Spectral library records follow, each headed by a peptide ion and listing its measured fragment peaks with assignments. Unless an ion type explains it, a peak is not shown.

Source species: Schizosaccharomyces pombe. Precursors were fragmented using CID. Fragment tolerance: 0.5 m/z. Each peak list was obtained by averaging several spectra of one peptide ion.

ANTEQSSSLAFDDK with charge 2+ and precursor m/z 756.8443
262.40 <202> <y2>
269.20 <132> <b3-H2O>
377.30 <254> <y3>
398.20 <165> <b4-H2O>
524.30 <482> <y4>
595.20 <515> <y5>
613.30 <98> <b6-H2O>
701.40 <102> <b7-NH3>
708.30 <226> <y6>
748.10 <1000> <precursor-H2O^2>
787.50 <145> <b8-H2O>
795.50 <193> <y7>
882.30 <440> <y8>
900.60 <145> <b9-H2O>
918.50 <171> <b9>
919.50 <119> <b9 13C>
969.60 <478> <y9>
1079.60 <105> <y10-H2O>
1097.50 <329> <y10>
1119.60 <118> <b11-NH3>
1136.70 <203> <b11>
1226.50 <179> <y11>
1251.70 <325> <b12>
1327.70 <87> <y12>
Estimated confidence: 0.99

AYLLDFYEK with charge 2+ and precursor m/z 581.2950
207.10 <174> <a2>
235.10 <227> <b2>
348.20 <215> <b3>
433.30 <46> <a4>
439.20 <44> <y3>
461.20 <124> <b4>
462.20 <12> <b4 13C>
464.30 <77> <y7^2>
546.20 <157> <y8^2>
558.40 <20> <b5-H2O>
572.20 <137> <precursor-H2O^2>
684.30 <22> <y5-NH3>
701.30 <547> <y5>
702.40 <72> <y5 13C>
723.40 <39> <b6>
814.40 <788> <y6>
815.40 <105> <y6 13C>
886.40 <28> <b7>
927.40 <1000> <y7>
928.50 <184> <y7 13C>
1015.40 <69> <b8>
1016.40 <18> <b8 13C>
Estimated confidence: 0.99

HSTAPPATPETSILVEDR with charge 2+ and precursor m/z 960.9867
379.10 <110> <b4-H2O>
397.10 <170> <b4>
662.20 <51> <b7>
745.20 <84> <b8-H2O>
763.20 <1000> <b8>
764.10 <330> <b8 13C>
798.40 <60> <y15^2>
831.20 <42> <y7>
832.40 <45> <a9>
892.50 <58> <y17^2>
932.60 <57> <y8>
1158.60 <290> <y10>
1159.60 <213> <y10 13C>
1259.50 <118> <y11>
1260.40 <71> <y11 13C>
1427.50 <153> <y13>
1428.50 <86> <y13 13C>
1506.60 <61> <y14-H2O>
1524.70 <918> <y14>
1525.60 <562> <y14 13C>
1595.60 <97> <y15>
1596.60 <93> <y15 13C>
1696.80 <141> <y16>
1698.00 <122> <y16 13C>
1746.60 <66> <b17>
1747.50 <55> <b17 13C>
Estimated confidence: 0.99

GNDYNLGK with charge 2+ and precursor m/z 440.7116
172.10 <121> <b2>
204.10 <357> <y2>
269.10 <82> <b3-H2O>
270.10 <87> <b3-NH3>
287.20 <117> <b3>
317.30 <169> <y3>
414.30 <261> <y4-NH3>
422.20 <321> <a4>
547.20 <144> <b5-NH3>
594.40 <511> <y5>
595.30 <94> <y5 13C>
660.20 <230> <b6-NH3>
677.20 <98> <b6>
709.30 <1000> <y6>
710.40 <123> <y6 13C>
Estimated confidence: 0.99

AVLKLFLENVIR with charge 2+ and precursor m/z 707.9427
288.30 <47> <y2>
501.30 <222> <y4>
507.30 <192> <b5-H2O>
525.50 <180> <b5>
566.70 <291> <y9^2>
623.20 <213> <y10^2>
630.40 <251> <y5>
672.50 <274> <b6>
743.50 <309> <y6>
744.40 <138> <y6 13C>
872.50 <37> <y7-H2O>
890.50 <1000> <y7>
891.50 <438> <y7 13C>
1003.60 <921> <y8>
1004.50 <366> <y8 13C>
1131.60 <113> <y9>
1132.70 <57> <y9 13C>
1240.80 <41> <b11>
1241.80 <38> <b11 13C>
Estimated confidence: 0.99